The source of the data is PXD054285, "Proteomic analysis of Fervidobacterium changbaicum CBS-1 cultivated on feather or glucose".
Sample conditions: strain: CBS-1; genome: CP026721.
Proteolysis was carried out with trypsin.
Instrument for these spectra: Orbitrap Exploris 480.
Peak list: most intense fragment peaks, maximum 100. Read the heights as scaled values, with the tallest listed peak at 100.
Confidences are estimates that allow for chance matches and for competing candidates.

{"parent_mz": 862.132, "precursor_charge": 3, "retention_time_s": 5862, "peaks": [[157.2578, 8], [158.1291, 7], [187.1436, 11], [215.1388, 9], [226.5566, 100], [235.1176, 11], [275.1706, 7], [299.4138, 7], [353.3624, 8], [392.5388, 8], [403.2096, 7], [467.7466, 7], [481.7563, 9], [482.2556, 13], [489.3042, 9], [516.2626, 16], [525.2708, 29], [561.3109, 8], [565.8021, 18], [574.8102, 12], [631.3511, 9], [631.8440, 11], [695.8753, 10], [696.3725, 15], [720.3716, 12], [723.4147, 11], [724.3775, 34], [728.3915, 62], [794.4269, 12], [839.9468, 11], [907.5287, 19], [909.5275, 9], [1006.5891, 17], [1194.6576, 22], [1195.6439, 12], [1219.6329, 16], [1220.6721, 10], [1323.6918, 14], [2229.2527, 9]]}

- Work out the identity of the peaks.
  275.17 is y3; 489.30 is y5; 723.41 is y7; 794.43 is y8; 907.53 is y9; 1006.59 is y10; 1194.66 is y12; 1323.69 is y13; 215.14 is b2; 728.39 is b6; 481.76 is b8^2; 525.27 is b9^2; 574.81 is b10^2; 631.35 is b11^2; 695.88 is b12^2; 724.38 is b13^2; 1219.63 is b23^2; 516.26 is b9-18^2; 565.80 is b10-18^2; 187.14 is a2; 235.12 is PH internal; 696.37 is b12^2 M+1

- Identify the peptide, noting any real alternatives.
  TLLERDPHSVLEGMVIAAYTIGAK, 99%

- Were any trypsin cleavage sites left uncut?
  1, after R5.

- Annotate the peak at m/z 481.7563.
  The ion b8^2 accounts for m/z 481.7563: the first 8 residues (TLLERDPH), charge 2+.

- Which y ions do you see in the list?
  y3, y5, y7, y8, y9, y10, y12 and y13.